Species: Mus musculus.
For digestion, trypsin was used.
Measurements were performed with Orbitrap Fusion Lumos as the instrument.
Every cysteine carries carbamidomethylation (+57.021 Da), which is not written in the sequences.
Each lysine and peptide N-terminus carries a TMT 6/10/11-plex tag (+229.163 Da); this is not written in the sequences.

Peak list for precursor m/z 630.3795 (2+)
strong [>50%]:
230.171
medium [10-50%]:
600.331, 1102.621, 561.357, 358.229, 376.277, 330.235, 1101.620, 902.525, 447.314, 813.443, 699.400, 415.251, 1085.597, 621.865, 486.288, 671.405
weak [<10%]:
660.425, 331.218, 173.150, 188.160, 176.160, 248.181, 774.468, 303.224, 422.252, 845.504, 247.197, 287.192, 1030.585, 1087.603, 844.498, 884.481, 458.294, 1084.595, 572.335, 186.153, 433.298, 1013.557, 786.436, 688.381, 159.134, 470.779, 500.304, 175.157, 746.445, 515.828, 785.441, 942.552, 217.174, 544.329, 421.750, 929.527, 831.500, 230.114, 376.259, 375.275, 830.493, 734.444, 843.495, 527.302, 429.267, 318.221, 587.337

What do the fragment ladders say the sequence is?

Precursor record: m/z 630.3795 | charge 2+ | neutral mass 1258.744 Da.

The y ladder begins at 19.018 (water plus a proton) and is read from the C-terminus:
y1 376.277: +357.259 = K(+229.16)
y2 447.314: +71.037 = A
y3 561.357: +114.043 = N
y4 660.425: +99.068 = V
y5 774.468: +114.043 = N
y6 845.504: +71.036 = A
y7 902.525: +57.021 = G
Remainder from the last y ion to MH+: 357.23 = Q with the terminal +229.16

Reading from the N-terminal end, the b series starts at a proton (1.007):
b1 358.229: +357.222 = Q with the terminal +229.16
b2 415.251: +57.022 = G
b3 486.288: +71.037 = A
b4 600.331: +114.043 = N
b5 699.400: +99.069 = V
b6 813.443: +114.043 = N
b7 884.481: +71.038 = A
From the last b ion up to MH+ less water: 357.26 = K(+229.16)

QGANVNAK is the matched peptide, and its calculated mass is 1258.740 Da.

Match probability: 0.99
Assigned peaks:
- 230.171: cleaved tag
- 600.331: b4
- 561.357: y3
- 358.229: b1
- 376.277: y1
- 330.235: a1
- 902.525: y7
- 447.314: y2
- 813.443: b6
- 699.400: b5
- 415.251: b2
- 621.865: p-NH3++
- 486.288: b3
- 671.405: a5
- 660.425: y4
- 774.468: y5
- 845.504: y6
- 884.481: b7
- 458.294: a3
- 572.335: a4
- 544.329: y3-NH3